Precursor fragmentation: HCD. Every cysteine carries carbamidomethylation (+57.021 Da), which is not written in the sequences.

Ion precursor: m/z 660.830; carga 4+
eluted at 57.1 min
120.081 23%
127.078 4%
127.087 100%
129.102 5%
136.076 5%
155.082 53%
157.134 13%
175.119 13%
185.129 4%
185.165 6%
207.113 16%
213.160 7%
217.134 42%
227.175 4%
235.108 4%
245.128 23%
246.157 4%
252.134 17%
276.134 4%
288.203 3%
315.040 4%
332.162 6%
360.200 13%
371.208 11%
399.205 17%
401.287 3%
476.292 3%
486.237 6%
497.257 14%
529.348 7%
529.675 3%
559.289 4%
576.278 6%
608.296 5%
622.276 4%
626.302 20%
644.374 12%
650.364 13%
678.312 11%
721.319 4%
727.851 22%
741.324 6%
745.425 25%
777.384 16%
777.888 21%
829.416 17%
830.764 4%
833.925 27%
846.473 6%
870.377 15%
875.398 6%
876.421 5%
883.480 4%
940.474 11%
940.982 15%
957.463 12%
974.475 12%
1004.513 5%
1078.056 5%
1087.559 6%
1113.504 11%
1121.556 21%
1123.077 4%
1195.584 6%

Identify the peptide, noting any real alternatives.
GPPFSFQNVLVVLEDKEDEHNAR
Confidence in the match: 99%

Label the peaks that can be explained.
immonium F 120.081, a2 127.087, b2 155.082, y1 175.119, VL-CO internal 185.165, FS-CO internal 207.113, VL internal 213.160, PF-CO internal 217.134, FS internal 235.108, PF internal 245.128, y2 246.157, b3 252.134, FQ internal 276.134, PFS internal 332.162, y3 360.200, a4 371.208, b4 399.205, b5 486.237, y4 497.257, y5-H2O 608.296, y5 626.302, y11^2+ 678.312, y12^2+ 727.851, y6 741.324, y13^2+ 777.384, y13^2+ 13C 777.888, y21^3+ 829.416, y14^2+ 833.925, y7 870.377, b8 875.398, y16^2+ 940.474, y16^2+ 13C 940.982, b9-NH3 957.463, b9 974.475, y17^2+ 1004.513, y18^2+ 1078.056, b10 1087.559, y9 1113.504, y19^2+ 1121.556